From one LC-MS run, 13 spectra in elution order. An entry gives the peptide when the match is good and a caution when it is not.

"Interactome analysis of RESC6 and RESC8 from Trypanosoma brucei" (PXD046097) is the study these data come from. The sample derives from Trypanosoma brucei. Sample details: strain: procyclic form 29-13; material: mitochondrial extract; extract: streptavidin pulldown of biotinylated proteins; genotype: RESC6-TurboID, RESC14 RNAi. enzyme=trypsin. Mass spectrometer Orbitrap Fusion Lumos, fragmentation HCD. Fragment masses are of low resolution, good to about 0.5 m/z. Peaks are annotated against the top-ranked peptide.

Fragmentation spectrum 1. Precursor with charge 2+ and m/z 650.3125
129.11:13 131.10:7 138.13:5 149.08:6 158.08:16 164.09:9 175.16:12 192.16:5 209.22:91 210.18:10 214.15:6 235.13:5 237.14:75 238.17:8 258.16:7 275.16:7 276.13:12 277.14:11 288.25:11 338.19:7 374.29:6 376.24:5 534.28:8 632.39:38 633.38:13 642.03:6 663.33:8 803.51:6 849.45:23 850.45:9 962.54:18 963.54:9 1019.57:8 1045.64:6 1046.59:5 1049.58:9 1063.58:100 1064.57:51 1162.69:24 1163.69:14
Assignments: 175.16 y1; 534.28 y4; 663.33 y5; 849.45 y7; 962.54 y8; 1063.58 y9; 1162.69 y10; 237.14 b2; 338.19 b3; 158.08 y1-NH3; 1045.64 y9-H2O; 209.22 a2; 850.45 y7 isotope; 963.54 y8 isotope; 1064.57 y9 isotope; 1163.69 y10 isotope
ID: HVTLGEEQAC[+57.0215]R
Confidence in the match: confident
Matched intensity: 68%
Cleavages seen: 7 of 10
Taxon: Trypanosoma brucei
Order taken from the database: G5-E6, Q8-C10

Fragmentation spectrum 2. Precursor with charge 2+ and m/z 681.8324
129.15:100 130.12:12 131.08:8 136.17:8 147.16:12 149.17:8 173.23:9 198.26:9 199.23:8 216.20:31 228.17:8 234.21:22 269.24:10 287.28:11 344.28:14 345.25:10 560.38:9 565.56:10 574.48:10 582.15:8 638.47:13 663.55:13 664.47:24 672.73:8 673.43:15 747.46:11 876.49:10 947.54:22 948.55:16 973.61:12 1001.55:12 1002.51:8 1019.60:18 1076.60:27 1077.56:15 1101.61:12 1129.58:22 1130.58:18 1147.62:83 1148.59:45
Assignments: 582.15 y12++; 173.23 a2; 672.73 precursor-H2O++
ID: TVPSDESVATSGGR
Confidence in the match: possible

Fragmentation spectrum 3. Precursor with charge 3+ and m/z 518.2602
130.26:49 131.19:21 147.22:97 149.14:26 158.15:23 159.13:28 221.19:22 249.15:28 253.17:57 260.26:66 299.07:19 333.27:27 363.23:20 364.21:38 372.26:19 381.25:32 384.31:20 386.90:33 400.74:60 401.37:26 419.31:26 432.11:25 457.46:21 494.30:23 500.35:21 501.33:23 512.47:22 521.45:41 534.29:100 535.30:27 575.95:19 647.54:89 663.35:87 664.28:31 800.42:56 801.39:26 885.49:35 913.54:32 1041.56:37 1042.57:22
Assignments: 147.22 y1; 260.26 y2; 419.31 b3; 534.29 b4; 663.35 b5; 800.42 b6; 400.74 b6++; 913.54 b7; 457.46 b7++; 1041.56 b8; 521.45 b8++; 647.54 b10++; 432.11 b10+++; 494.30 y4-H2O; 501.33 y8-H2O++; 535.30 b4 isotope; 664.28 b5 isotope; 801.39 b6 isotope; 1042.57 b8 isotope
ID: RFDDEHIQHDIK
Confidence in the match: confident
Matched intensity: 60%
Cleavages seen: 8 of 11
Taxon: Trypanosoma brucei
Order taken from the database: R1-D3, H9-D10

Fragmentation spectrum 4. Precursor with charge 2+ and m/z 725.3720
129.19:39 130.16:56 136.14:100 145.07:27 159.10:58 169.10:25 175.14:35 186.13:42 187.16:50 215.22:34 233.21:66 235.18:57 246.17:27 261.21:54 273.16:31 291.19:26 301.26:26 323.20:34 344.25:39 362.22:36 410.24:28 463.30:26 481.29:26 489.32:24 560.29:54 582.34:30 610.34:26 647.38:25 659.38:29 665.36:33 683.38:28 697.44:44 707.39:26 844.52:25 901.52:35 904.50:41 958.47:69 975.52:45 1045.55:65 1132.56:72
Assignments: 489.32 y4; 904.50 y8; 975.52 y9; 362.22 b3; 129.19 y1-H2O; 344.25 b3-H2O; 233.21 a2; 261.21 y2 or b2
ID: FLTLASAEQNNNK
Confidence in the match: probable
Matched intensity: 21%
Cleavages seen: 4 of 12
Taxon: Trypanosoma brucei
Order taken from the database: F1-T3, S6-Q9, N10-K13

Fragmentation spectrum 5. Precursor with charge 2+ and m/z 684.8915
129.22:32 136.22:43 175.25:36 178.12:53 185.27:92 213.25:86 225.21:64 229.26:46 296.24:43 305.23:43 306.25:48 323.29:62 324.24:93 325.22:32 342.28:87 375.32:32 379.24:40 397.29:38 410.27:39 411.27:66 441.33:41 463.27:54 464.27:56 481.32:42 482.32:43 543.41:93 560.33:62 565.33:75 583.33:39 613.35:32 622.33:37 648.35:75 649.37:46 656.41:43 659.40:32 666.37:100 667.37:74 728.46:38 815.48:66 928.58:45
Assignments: 375.32 y3; 543.41 y5; 728.46 y8; 815.48 y9; 928.58 y10; 213.25 b2; 342.28 b3; 441.33 b4; 129.22 y1-H2O; 324.24 b3-H2O; 185.27 a2
ID: IVEVLSGGAPAVEK
Confidence in the match: confident
Matched intensity: 32%
Cleavages seen: 7 of 13
Taxon: Trypanosoma brucei
Order taken from the database: I1-V2, G7-A9, P10-A11, V12-K14

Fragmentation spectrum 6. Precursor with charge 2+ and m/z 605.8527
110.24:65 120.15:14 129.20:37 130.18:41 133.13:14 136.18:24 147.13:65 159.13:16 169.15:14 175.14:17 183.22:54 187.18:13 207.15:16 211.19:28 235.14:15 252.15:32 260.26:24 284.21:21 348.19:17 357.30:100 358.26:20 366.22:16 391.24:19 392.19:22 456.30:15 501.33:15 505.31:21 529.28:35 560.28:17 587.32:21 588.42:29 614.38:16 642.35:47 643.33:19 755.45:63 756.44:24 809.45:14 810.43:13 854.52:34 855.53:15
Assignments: 147.13 y1; 260.26 y2; 357.30 y3; 456.30 y4; 252.15 b2; 366.22 b3; 529.28 b4; 642.35 b5; 755.45 b6; 854.52 b7; 129.20 y1-H2O; 130.18 y1-NH3; 235.14 b2-NH3; 348.19 b3-H2O; 501.33 a4; 614.38 a5; 136.18 immonium Y; 358.26 y3 isotope; 643.33 b5 isotope; 756.44 b6 isotope; 855.53 b7 isotope
ID: HNNYILVPIK
Confidence in the match: confident
Matched intensity: 61%
Cleavages seen: 8 of 9
Taxon: Trypanosoma brucei
Order taken from the database: H1-N2

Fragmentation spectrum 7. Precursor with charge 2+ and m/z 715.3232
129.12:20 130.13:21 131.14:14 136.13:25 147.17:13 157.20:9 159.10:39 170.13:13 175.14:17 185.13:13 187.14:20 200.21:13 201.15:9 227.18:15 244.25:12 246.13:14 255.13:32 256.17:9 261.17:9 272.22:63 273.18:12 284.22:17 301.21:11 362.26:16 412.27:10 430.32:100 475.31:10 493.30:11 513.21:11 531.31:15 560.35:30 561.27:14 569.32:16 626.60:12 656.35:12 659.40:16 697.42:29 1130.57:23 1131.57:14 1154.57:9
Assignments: 147.17 y1; 261.17 y2; 362.26 y3; 493.30 y4; 656.35 y5; 1130.57 y9; 659.40 b5; 129.12 y1-H2O; 130.13 y1-NH3; 244.25 y2-NH3; 475.31 y4-H2O; 272.22 a2; 136.13 immonium Y; 1131.57 y9 isotope
ID: WITEEDYMTNK
Confidence in the match: confident
Matched intensity: 34%
Cleavages seen: 7 of 10
Taxon: Trypanosoma brucei
Order taken from the database: W1-I2, T3-E5

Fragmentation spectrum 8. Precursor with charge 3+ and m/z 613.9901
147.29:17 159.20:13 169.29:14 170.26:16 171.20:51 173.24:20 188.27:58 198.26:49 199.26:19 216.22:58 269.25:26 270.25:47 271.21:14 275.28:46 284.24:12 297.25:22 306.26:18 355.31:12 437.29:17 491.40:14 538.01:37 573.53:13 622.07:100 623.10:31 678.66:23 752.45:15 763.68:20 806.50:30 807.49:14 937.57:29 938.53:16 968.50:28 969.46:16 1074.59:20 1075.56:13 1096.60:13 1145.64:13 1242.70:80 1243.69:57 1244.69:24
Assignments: 147.29 y1; 275.28 y2; 491.40 y4; 806.50 y6; 937.57 y7; 1074.59 y8; 538.01 y8++; 1145.64 y9; 573.53 y9++; 1242.70 y10; 622.07 y10++; 678.66 y11++; 763.68 y13++; 216.22 b2; 198.26 b2-H2O; 297.25 b3-H2O; 355.31 b4-NH3; 188.27 a2; 159.20 immonium W; 807.49 y6 isotope; 938.53 y7 isotope; 1075.56 y8 isotope; 1243.69 y10 isotope
ID: NTVGLLPAHMWETDKK
Confidence in the match: confident
Matched intensity: 66%
Cleavages seen: 11 of 15
Taxon: Trypanosoma brucei
Order taken from the database: N1-T2, G4-L5, W11-E12, T13-D14

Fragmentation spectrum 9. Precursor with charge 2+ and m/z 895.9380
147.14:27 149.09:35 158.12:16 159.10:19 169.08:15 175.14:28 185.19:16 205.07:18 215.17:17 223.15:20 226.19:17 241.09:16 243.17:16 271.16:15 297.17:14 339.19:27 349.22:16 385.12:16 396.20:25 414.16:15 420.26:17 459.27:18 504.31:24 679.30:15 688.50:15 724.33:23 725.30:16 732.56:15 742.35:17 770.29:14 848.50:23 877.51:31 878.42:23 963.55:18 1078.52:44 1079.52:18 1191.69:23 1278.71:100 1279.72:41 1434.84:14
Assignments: 175.14 y1; 504.31 y4; 688.50 y6; 848.50 y7; 963.55 y8; 1078.52 y9; 1191.69 y10; 1278.71 y11; 1434.84 y13; 243.17 b2; 414.16 b4; 158.12 y1-NH3; 226.19 b2-NH3; 339.19 b3-H2O; 396.20 b4-H2O; 215.17 a2; 1079.52 y9 isotope; 1279.72 y11 isotope
ID: ELNGVSIDDC[+57.0215]AITVER
Confidence in the match: confident
Matched intensity: 54%
Cleavages seen: 11 of 15
Taxon: Trypanosoma brucei
Order taken from the database: E1-L2, A11-I12, T13-E15

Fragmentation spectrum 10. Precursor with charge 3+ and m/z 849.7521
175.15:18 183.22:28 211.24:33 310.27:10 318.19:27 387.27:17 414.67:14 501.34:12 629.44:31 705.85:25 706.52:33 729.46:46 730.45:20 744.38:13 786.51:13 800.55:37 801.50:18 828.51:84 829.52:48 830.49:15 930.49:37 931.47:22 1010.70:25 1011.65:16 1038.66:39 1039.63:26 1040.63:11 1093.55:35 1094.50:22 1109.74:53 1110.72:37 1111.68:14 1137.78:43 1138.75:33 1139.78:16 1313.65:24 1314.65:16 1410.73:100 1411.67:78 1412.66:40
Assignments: 175.15 y1; 387.27 y3; 501.34 y4; 629.44 y5; 744.38 y6; 930.49 y8; 1093.55 y9; 1313.65 y11; 1410.73 y12; 705.85 y12++; 729.46 b7; 828.51 b8; 414.67 b8++; 1038.66 b10; 1137.78 b11; 1010.70 a10; 800.55 b15-H2O++ or a8; 730.45 b7 isotope; 829.52 b8 isotope; 931.47 y8 isotope; 1039.63 b10 isotope; 1094.50 y9 isotope; 1138.75 b11 isotope; 1314.65 y11 isotope; 1411.67 y12 isotope
ID: RIMEAAGVPIVPGYYGEDQNPDR
Confidence in the match: confident
Matched intensity: 71%
Cleavages seen: 12 of 22
Taxon: Trypanosoma brucei
Order taken from the database: R1-G7, P9-I10, G13-Y14, G16-E17, P21-D22

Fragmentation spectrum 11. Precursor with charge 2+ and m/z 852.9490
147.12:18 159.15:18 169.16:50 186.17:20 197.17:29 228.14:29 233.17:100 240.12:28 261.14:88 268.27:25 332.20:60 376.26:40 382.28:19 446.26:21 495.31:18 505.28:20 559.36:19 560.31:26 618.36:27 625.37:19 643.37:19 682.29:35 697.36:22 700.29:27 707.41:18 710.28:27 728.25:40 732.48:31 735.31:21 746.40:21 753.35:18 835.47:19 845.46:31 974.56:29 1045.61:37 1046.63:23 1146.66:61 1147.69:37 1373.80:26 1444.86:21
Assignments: 147.12 y1; 376.26 y3; 505.28 y4; 618.36 y5; 732.48 y6; 845.46 y7; 974.56 y8; 1045.61 y9; 1146.66 y10; 1373.80 y12; 1444.86 y13; 261.14 b2; 332.20 b3; 446.26 b4; 559.36 b5; 643.37 b6-NH3; 233.17 a2; 1046.63 y9 isotope; 1147.69 y10 isotope
ID: M[+15.9949]LANLTAELNLETQK
Confidence in the match: confident
Matched intensity: 57%
Cleavages seen: 12 of 14
Taxon: Trypanosoma brucei
Order taken from the database: M1-L2, T13-Q14

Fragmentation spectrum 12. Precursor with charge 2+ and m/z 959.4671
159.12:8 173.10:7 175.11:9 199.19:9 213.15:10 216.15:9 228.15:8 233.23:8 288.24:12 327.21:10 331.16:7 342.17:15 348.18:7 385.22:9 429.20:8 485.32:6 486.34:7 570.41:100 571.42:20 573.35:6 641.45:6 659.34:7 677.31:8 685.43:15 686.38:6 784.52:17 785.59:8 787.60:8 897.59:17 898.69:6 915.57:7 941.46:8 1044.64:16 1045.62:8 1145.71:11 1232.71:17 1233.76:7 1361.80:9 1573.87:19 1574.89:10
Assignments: 175.11 y1; 288.24 y2; 570.41 y5; 685.43 y6; 784.52 y7; 897.59 y8; 1044.64 y9; 1145.71 y10; 573.35 y10++; 1232.71 y11; 1361.80 y12; 1573.87 y14; 787.60 y14++; 216.15 b3; 385.22 y3-NH3; 199.19 b3-NH3; 327.21 b4-H2O; 571.42 y5 isotope; 785.59 y7 isotope; 898.69 y8 isotope; 1045.62 y9 isotope; 1574.89 y14 isotope
ID: AGSEPDESTFIVDPANLR
Confidence in the match: confident
Matched intensity: 71%
Cleavages seen: 12 of 17
Taxon: Trypanosoma brucei
Order taken from the database: A1-S3, P5-D6, P14-N16

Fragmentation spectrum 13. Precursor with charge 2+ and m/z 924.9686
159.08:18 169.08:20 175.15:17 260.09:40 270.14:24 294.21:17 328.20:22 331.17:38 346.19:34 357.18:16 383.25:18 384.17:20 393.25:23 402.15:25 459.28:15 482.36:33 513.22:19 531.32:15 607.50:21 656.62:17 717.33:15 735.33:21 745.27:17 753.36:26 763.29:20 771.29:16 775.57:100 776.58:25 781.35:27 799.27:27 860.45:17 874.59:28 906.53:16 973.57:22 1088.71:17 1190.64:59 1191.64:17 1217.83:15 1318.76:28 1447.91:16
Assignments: 294.21 y2; 393.25 y3; 607.50 y5; 775.57 y7; 874.59 y8; 973.57 y9; 1088.71 y10; 1217.83 y11; 1318.76 y12; 1447.91 y13; 260.09 b3; 331.17 b4; 402.15 b5; 531.32 b6; 384.17 b5-H2O; 513.22 b6-H2O; 776.58 y7 isotope
ID: SGDAAETEDVVPATIVFK
Confidence in the match: confident
Matched intensity: 48%
Cleavages seen: 12 of 17
Taxon: Trypanosoma brucei
Order taken from the database: S1-D3, P12-A13, T14-I15, F17-K18